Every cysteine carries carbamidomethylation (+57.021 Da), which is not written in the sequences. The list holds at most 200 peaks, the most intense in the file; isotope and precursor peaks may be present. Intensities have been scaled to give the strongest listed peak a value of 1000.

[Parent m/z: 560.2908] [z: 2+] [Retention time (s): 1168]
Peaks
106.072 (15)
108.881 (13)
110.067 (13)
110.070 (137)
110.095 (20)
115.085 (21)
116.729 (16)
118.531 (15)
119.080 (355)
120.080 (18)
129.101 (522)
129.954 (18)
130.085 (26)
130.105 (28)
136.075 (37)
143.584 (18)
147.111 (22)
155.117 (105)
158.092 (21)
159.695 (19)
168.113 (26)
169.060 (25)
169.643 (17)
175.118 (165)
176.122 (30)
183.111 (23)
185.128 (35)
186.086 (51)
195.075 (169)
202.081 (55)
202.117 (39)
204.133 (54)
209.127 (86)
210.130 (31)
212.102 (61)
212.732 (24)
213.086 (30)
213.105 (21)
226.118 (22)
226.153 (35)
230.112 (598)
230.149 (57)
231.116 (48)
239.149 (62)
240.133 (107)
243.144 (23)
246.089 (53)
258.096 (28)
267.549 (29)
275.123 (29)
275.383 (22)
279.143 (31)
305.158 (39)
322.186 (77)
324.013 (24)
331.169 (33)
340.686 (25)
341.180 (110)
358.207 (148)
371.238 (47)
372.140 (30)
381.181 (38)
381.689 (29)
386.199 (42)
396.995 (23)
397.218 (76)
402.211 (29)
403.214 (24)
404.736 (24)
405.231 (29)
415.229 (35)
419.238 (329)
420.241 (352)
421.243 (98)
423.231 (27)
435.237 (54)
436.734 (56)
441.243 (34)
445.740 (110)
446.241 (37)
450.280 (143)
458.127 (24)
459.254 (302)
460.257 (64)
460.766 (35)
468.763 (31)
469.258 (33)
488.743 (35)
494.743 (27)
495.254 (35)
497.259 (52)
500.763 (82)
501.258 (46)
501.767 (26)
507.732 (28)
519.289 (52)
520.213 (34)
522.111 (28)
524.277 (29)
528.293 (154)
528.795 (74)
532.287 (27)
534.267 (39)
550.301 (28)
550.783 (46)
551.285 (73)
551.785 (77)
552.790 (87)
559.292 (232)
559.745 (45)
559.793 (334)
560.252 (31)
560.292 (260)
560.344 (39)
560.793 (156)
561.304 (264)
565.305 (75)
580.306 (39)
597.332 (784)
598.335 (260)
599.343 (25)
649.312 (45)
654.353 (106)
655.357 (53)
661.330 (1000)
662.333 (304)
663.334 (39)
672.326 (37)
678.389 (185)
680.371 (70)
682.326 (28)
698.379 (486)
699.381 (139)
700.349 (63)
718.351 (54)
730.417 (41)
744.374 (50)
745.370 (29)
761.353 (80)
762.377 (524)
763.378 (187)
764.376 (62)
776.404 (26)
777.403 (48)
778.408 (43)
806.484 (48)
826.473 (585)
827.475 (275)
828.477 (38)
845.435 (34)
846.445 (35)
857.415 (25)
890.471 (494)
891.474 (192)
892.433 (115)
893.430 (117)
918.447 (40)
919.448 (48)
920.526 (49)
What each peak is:
m/z 175.12: y1
m/z 435.24: y3
m/z 661.33: y5
m/z 331.17: y5++
m/z 762.38: y6
m/z 381.69: y6++
m/z 890.47: y7
m/z 445.74: y7++
m/z 230.11: b2
m/z 358.21: b3
m/z 459.25: b4
m/z 158.09: y1-NH3
m/z 371.24: y3-CH4SO
m/z 597.33: y5-CH4SO
m/z 698.38: y6-CH4SO
m/z 744.37: y6-H2O
m/z 826.47: y7-CH4SO
m/z 436.73: y7-H2O++
m/z 500.76: y8-H2O++
m/z 501.26: y8-NH3++
m/z 212.10: b2-H2O
m/z 213.09: b2-NH3
m/z 341.18: b3-NH3
m/z 441.24: b4-H2O
m/z 202.12: a2
m/z 528.29: precursor-CH4SO++
m/z 551.29: precursor-H2O++
m/z 560.29: precursor++
m/z 176.12: y1 iso1
m/z 213.11: b2-H2O iso1
m/z 231.12: b2 iso1
m/z 446.24: y7++ iso1
m/z 460.26: b4 iso1
m/z 528.80: precursor-CH4SO++ iso1
m/z 551.79: precursor-H2O++ iso1
m/z 560.79: precursor++ iso1
m/z 598.34: y5-CH4SO iso1
m/z 599.34: y5-CH4SO iso2
m/z 662.33: y5 iso1
m/z 663.33: y5 iso2
m/z 699.38: y6-CH4SO iso1
m/z 763.38: y6 iso1
m/z 764.38: y6 iso2
m/z 827.48: y7-CH4SO iso1
m/z 828.48: y7-CH4SO iso2
m/z 891.47: y7 iso1
Match: TQKTPELM(ox)R
Certainty: confident, 99%
PTMs: oxidation on M8
Chemical formula: C46H82N14O16S
Calculated mass: 1118.5754 Da
Precursor mass error: -7.4 ppm
Matched intensity: 54%
Taxon: Flavobacterium johnsoniae
Measured neutral mass: 1118.567 Da

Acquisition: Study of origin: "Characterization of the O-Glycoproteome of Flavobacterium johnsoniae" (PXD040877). The material is from Flavobacterium johnsoniae UW101. Conditions of this sample: strain: UW101; material: soluble fraction; extract: SDS-PAGE gel bands, trypsin digest. Enzyme: trypsin. The peptides were measured on Orbitrap Fusion Lumos.